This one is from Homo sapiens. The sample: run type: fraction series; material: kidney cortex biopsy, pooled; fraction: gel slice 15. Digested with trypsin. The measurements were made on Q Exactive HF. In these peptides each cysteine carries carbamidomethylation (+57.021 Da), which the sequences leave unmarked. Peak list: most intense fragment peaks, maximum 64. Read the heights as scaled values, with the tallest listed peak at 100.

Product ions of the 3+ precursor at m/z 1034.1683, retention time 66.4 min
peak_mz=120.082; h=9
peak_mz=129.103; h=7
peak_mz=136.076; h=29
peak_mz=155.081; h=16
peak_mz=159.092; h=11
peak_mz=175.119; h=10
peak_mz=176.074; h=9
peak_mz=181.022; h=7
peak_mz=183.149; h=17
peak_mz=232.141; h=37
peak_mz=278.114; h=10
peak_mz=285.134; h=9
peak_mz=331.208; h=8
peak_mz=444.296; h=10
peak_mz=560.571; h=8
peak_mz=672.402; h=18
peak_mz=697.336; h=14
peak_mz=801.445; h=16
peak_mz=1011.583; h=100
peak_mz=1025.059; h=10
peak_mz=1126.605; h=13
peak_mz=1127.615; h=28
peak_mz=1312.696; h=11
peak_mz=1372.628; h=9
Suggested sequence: ATEPLPKDCPVSSYNEWDPLEEVIVGR
P(correct): 90%
Theoretical neutral mass: 3099.4859 Da | Precursor error: -0.9 ppm | Explained intensity: 73% | Bonds covered: 9 of 26 | Source protein: Glycine amidinotransferase, mitochondrial (GATM, P50440) | Protein's organism: Homo sapiens | Order not shown by the fragments: A1-E16, P19-L20, E22-V23
Annotated peaks: 175.119 [y(1) +R]; 232.141 [y(2) +G]; 331.208 [y(3) +V]; 444.296 [y(4) +I]; 672.402 [y(6) +EV]; 801.445 [y(7) +E]; 1011.583 [y(9) +PL]; 1126.605 [y(10) +D]; 1312.696 [y(11) +W]; 155.081 [b(2)-H2O]; 278.114 [int YN]; 697.336 [int PKDCPV]; 136.076 [Y immonium]; 159.092 [W immonium]